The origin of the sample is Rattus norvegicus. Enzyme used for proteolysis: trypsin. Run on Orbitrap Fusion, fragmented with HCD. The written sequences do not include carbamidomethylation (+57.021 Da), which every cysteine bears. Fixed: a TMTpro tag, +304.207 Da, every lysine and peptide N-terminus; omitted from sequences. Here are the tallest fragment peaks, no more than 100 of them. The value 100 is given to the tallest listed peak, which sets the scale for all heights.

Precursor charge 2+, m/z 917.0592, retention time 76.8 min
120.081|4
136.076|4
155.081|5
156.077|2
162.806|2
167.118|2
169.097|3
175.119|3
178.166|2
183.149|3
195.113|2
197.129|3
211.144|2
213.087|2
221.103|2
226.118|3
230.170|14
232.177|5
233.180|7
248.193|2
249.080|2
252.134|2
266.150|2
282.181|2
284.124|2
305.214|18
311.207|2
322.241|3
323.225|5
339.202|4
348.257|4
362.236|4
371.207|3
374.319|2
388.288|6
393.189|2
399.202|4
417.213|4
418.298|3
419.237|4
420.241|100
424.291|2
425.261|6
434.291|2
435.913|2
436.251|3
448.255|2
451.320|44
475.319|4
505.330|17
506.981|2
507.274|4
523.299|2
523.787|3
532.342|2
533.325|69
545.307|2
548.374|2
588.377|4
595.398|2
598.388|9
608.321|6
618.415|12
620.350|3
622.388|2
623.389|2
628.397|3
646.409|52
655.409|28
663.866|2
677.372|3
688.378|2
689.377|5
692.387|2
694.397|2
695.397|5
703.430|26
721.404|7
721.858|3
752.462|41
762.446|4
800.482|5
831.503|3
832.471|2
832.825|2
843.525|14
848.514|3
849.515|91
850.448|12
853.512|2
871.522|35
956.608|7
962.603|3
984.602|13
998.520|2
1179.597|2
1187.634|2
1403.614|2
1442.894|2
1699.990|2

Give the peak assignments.
120.081 is F immonium, 155.081 is internal-GP, 167.118 is internal-PP-CO, 169.097 is internal-PA, 183.149 is internal-LP-CO, 195.113 is internal-PP, 211.144 is internal-LP, 226.118 is internal-GPA, 252.134 is internal-PPG, 282.181 is internal-PAL, 305.214 is intact tag, 339.202 is internal-IGPA, 399.202 is internal-PPGF, 420.241 is b1, 434.291 is y1-NH3, 451.320 is y1, 505.330 is a2, 533.325 is b2, 598.388 is y2, 618.415 is a3, 628.397 is b3-H2O, 646.409 is b3, 655.409 is y3, 703.430 is b4, 752.462 is y4, 800.482 is b5, 843.525 is a6, 849.515 is y5, 853.512 is b6-H2O, 871.522 is b6, 956.608 is a7, 962.603 is y6, 984.602 is b7

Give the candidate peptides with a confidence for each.
DLIGPALPPGFK
Probability: 99%

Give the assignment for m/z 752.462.
m/z 752.462 = y4; the last 4 residues (PGFK), charge 1+.